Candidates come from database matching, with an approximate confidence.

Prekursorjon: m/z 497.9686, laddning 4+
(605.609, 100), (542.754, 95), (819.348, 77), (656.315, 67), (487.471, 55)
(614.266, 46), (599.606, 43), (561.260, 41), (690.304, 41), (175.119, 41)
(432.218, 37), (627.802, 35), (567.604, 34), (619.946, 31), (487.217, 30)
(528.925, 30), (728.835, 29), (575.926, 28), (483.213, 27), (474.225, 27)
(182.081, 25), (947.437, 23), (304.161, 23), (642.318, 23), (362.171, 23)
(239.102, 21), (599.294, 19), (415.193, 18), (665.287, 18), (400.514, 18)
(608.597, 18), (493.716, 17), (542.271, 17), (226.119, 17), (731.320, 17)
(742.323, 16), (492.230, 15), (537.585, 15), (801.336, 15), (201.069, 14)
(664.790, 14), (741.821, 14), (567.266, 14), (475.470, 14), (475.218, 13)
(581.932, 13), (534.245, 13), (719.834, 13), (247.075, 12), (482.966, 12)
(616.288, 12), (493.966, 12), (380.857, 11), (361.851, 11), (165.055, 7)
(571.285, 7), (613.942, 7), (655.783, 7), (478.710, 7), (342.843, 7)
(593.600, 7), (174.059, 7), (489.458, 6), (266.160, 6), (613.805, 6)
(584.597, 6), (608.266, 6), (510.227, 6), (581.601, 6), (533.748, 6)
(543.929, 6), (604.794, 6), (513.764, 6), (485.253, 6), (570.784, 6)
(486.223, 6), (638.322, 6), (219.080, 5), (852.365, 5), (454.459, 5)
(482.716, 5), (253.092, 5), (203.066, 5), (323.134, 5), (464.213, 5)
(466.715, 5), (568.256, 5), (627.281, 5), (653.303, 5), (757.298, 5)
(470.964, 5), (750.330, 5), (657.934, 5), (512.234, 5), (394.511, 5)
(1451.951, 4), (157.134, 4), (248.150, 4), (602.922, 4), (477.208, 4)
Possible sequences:
1. [+43.0058]-MDDKKEDHKEEEQER | high, 90%
Mods: carbamylation on the N-terminus
Share of listed intensity explained: 45%
Observed mass: 1987.845 Da
Order not shown by the fragments: none
Peak annotations: y1 at 175.119; int. DH at 253.092; int. HK at 266.160; y2 at 304.161; y8^3 at 362.171; y9^3 at 400.514; y3-NH3 at 415.193; y3 at 432.218; y14^4 at 454.459; y7^2 at 474.225; y11^3 at 486.223; prec-NH3^4 at 493.716; prec-NH3^4 isotope at 493.966; int. KEDH at 510.227; y12^3 at 528.925; y8-H2O^2 at 533.748; y8-NH3^2 at 534.245; y8^2 at 542.754; y4 at 561.260; y13^3 at 567.266; y14^3 at 605.609; y10-H2O^2 at 655.783; y10^2 at 664.790; y10^2 isotope at 665.287; y5 at 690.304; y11-H2O^2 at 719.834; y11^2 at 728.835; y6-H2O at 801.336; y6 at 819.348; y7 at 947.437

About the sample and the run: Sample: Homo sapiens. Conditions of this sample: strain: LoVo. The proteins were cleaved with trypsin. Peptide fragmentation: HCD.